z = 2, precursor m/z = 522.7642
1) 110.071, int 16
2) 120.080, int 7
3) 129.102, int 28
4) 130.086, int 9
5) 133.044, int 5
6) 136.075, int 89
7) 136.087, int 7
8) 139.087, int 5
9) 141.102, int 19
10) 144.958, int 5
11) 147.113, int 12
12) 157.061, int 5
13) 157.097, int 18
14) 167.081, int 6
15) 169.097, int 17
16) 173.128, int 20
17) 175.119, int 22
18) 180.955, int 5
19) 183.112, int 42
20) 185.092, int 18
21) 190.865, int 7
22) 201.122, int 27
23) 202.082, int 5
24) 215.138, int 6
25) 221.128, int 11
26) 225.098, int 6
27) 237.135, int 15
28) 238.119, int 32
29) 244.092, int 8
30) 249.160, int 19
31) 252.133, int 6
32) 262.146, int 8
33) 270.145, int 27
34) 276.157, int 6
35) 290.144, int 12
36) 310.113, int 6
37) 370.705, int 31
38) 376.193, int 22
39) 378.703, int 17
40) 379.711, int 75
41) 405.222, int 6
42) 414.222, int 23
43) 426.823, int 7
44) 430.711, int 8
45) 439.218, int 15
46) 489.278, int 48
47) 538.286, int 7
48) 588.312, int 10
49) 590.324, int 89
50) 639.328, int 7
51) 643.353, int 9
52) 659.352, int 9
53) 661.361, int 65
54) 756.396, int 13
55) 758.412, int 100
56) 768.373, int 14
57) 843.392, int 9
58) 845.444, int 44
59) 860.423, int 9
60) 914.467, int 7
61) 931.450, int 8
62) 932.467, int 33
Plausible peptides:
1) LYETVYEK - high
PTMs: none
Error: -3.5 ppm
Share of listed intensity explained: 18%
Bonds covered: 7 of 7
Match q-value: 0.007
Stretches of unproven order: none
Fragment annotation: 129.102 -> y1-H2O+, 130.086 -> y1-NH3+, 136.075 -> Imm-Y, 147.113 -> y1+, 249.160 -> a2+, 276.157 -> y2+, 439.218 -> y3+, 538.286 -> y4+, 588.312 -> b5-H2O+, 639.328 -> y5+, 768.373 -> y6+, 931.450 -> y7+
Likely interfering peptide: LSSPATLNSR/2 at m/z 523.28, with 175.119 -> y1+, 201.122 -> b2+, 376.193 -> y3+, 489.278 -> y4+, 590.324 -> y5+, 661.361 -> y6+, 758.412 -> y7+, 845.444 -> y8+

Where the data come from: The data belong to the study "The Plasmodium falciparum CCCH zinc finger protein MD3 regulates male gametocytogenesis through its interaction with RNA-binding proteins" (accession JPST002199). Conditions of this sample: organism: Plasmodium falciparum. The protein sample was treated with trypsin for digestion. Peptide fragmentation: HCD.